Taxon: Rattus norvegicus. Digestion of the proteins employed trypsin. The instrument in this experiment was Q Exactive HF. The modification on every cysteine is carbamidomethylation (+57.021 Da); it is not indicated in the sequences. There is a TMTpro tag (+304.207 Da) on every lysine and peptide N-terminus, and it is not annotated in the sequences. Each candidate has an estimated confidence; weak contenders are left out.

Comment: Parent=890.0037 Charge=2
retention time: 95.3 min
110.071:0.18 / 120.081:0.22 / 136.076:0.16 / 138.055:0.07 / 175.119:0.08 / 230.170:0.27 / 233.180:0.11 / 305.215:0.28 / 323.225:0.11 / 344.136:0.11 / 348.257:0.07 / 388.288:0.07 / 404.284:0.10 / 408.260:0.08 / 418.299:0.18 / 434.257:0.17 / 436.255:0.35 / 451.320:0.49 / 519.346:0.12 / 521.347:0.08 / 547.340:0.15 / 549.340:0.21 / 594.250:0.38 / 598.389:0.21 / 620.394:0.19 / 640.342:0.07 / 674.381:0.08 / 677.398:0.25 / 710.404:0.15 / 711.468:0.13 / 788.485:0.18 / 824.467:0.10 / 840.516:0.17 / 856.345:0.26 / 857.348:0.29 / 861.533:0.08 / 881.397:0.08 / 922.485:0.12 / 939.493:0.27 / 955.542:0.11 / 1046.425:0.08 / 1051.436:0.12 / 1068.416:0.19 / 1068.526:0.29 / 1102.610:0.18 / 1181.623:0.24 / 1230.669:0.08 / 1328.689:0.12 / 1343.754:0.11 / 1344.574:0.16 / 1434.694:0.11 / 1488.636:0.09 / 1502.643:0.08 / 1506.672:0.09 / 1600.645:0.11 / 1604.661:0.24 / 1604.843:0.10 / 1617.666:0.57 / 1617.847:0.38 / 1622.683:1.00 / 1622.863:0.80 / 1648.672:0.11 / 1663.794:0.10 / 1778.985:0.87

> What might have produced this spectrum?
MLQFDELFK - 0.99

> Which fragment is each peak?
* 120.081 = imm(F)
* 305.215 = whole tag
* 408.260 = a1
* 436.255 = b1
* 451.320 = y1
* 521.347 = a2
* 549.340 = b2
* 598.389 = y2
* 677.398 = b3
* 711.468 = y3
* 824.467 = b4
* 840.516 = y4
* 939.493 = b5
* 955.542 = y5
* 1102.610 = y6
* 1181.623 = b7
* 1230.669 = y7
* 1328.689 = b8
* 1343.754 = y8

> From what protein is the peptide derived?
Alpha-N-acetylgalactosaminide alpha-2,6-sialyltransferase 5 (St6galnac5, A0A9K3Y7N2), residues 212 to 220.

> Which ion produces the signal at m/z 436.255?
The peak at m/z 436.255 is the ion b1, which here means the first residue (M), charge 1+.